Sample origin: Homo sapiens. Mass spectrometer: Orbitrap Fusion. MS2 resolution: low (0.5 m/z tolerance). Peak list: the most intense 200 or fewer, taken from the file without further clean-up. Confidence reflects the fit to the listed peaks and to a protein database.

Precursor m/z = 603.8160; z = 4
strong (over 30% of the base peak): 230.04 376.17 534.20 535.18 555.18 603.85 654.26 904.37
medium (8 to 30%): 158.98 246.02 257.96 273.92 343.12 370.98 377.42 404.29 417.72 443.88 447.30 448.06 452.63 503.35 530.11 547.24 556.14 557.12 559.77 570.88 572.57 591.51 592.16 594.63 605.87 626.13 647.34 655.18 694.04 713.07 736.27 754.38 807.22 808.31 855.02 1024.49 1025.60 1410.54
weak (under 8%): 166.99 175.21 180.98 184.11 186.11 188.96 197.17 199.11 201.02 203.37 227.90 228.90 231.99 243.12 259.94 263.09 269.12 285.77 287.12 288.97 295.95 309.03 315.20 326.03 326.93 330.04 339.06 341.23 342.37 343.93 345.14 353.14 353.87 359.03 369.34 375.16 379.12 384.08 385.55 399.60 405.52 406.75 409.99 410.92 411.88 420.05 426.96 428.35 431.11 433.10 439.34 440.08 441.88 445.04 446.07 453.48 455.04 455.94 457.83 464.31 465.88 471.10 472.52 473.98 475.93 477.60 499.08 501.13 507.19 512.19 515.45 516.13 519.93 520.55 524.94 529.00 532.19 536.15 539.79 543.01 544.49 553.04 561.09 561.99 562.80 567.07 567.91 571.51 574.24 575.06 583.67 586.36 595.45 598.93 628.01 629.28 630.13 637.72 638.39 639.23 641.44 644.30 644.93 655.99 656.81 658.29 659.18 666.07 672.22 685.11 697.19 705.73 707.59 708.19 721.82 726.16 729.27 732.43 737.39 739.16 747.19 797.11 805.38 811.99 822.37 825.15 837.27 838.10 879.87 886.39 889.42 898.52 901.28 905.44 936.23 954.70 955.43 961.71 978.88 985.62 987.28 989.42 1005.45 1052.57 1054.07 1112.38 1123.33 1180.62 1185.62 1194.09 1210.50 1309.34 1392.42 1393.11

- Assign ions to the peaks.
  y1 (376.17) | y2 (447.30) | y3 (534.20) | y4 (647.34) | y5 (807.22) | y5++ (404.29) | y6 (904.37) | y6++ (452.63) | y7 (1005.45) | y7++ (503.35) | b1 (343.12) | b3 (555.18) | b4 (654.26) | b6 (808.31) | b7 (955.43) | b8-H3PO4 (1024.49) | b9-H3PO4 (1210.50) | b9-H3PO4++ (605.87) | b12-H3PO4++ (754.38) | W immonium (158.98) | y3 M+1 (535.18) | b3 M+1 (556.14) | b4 M+1 (655.18) | y6 M+1 (905.44) | b8-H3PO4 M+1 (1025.60)

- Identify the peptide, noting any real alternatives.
  (tmt)-IPDVPGFS(ph)WVTPC(cam)ISAK(tmt)
Probability: 98%

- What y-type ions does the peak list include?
  y1, y2, y3, y4, y5, y6 and y7.